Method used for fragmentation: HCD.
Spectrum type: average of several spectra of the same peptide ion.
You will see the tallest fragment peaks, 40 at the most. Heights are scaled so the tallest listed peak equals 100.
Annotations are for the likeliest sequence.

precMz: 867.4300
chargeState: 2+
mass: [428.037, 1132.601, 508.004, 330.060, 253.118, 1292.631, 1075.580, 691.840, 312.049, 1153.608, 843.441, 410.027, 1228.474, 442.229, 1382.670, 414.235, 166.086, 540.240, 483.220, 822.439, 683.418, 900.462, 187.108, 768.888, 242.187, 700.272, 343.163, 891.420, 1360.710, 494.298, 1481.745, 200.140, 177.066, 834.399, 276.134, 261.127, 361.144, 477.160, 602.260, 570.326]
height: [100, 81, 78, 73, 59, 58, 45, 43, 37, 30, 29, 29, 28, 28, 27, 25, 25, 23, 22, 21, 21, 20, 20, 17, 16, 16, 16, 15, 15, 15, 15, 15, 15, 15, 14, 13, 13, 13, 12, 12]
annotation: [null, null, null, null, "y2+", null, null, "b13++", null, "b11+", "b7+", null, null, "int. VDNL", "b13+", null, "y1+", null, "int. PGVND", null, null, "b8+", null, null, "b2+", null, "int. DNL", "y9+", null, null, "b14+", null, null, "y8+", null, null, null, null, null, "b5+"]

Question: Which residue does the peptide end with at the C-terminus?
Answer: F = phenylalanine.

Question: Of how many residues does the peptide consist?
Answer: Residues: 16.

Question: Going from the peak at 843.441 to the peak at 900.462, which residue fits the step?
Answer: The distance between the peaks is 57.021, which fits the residue mass of glycine (G), 57.021.

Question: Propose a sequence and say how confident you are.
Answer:
1) LKVDNLC[Carbamidomethyl]GPGVNDVSF, probability 0.99

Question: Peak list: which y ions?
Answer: y1, y2, y8 and y9.

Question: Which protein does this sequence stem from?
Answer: Ribose import ATP-binding protein RbsA (rbsA, P04983), residues 258 to 273.

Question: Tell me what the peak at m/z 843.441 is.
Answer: That's b7+ at m/z 843.441, in other words the first 7 residues (LKVDNLC), charge 1+.